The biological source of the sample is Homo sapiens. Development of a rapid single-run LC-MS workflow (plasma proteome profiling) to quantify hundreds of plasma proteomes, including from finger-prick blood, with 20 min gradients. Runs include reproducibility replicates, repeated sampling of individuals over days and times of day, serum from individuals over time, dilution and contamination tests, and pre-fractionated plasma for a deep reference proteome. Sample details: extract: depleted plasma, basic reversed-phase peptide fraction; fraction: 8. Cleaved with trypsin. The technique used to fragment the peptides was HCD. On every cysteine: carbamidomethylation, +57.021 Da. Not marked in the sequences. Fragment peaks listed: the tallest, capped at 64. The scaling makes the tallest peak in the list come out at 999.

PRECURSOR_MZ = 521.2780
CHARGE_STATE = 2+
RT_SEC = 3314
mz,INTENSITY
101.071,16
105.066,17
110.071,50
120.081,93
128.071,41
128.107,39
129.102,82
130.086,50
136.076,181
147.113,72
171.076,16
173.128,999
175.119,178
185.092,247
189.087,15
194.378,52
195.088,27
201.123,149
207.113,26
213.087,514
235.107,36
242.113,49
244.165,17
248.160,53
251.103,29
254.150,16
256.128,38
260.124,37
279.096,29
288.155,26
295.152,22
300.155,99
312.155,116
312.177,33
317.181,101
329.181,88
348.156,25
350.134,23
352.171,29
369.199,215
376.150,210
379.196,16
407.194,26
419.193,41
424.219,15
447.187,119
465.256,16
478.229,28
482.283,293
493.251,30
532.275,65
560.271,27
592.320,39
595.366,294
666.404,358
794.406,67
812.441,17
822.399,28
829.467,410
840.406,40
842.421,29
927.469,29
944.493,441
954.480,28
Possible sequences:
#1 PDYALLGHR - 0.99
Chemical formula: C47H72N14O13
Matched intensity: 60%
Annotation: 213.09 is b2; 944.49 is y8; 829.47 is y7; 666.40 is y6; 595.37 is y5; 482.28 is y4; 185.09 is a2; 369.20 is y3; 376.15 is b3; 136.08 is immonium Y; 175.12 is y1; 447.19 is b4; 532.28 is a5; 110.07 is immonium H; 419.19 is a4; 235.11 is int YA; 312.18 is y2; 927.47 is y8-NH3; 251.10 is int DY-CO; 279.10 is int DY; 352.17 is y3-NH3; 195.09 is int GH; 560.27 is b5; 207.11 is int YA-CO; 348.16 is a3; 350.13 is int DYA; 295.15 is y2-NH3; 812.44 is y7-NH3; 465.26 is y4-NH3